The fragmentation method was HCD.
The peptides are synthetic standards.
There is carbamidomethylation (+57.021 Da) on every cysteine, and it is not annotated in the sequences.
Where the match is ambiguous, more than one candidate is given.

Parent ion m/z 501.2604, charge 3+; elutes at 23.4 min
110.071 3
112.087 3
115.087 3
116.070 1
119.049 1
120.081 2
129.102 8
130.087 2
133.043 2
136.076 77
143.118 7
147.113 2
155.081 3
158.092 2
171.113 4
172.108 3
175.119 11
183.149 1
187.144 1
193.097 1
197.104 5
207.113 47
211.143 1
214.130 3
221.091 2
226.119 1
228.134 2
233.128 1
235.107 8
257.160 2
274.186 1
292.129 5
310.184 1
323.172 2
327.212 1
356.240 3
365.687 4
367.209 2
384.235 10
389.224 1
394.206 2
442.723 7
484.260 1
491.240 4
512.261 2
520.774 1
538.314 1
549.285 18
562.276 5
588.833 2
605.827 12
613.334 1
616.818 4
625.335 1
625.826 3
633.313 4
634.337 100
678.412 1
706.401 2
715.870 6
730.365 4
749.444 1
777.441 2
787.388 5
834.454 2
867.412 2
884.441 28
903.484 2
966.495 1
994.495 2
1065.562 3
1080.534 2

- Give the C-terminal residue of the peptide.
  Arginine, written R.

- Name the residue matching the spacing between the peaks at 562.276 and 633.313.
  Subtraction gives 71.037, which matches the residue mass of alanine (A) (71.037).

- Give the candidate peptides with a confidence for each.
  AYGLGRPGPAAGCVR
Confidence: firm, 99%
Could also be: none found

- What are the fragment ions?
  y13++ 634.337 | immonium Y 136.076 | a2+ 207.113 | y9+ 884.441 | y11++ 549.285 | y12++ 605.827 | y1+ 175.119 | internal GLGR 384.235 | b2+ 235.107 | internal GL-CO 143.118 | y9++ 442.723 | y14++ 715.870 | y5+ 562.276 | b3+ 292.129 | y8+ 787.388 | y4+ 491.240 | internal GL 171.113 | y7++ 365.687 | y7+ 730.365 | y6+ 633.313 | y13-NH3++ 625.826 | immonium R-NH3 112.087 | internal PG 155.081 | internal GR 214.130 | y1-NH3+ 158.092 | y10-NH3++ 512.261 | y2-NH3+ 257.160 | y9-NH3+ 867.412 | immonium C(cam) 133.043 | internal PGPAA 394.206 | internal YG 221.091 | y11-NH3+ 1080.534 | internal GLG 228.134 | internal PGPA 323.172 | y2+ 274.186 | y10++ 520.774 | internal LGR 327.212 | internal GPA 226.119 | internal YG-CO 193.097

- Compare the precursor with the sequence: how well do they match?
  Error -1.7 ppm vs. calculated m/z 501.2613.

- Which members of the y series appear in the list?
  y1, y2, y4, y5, y6, y7, y8, y9, y10, y11, y12, y13 and y14.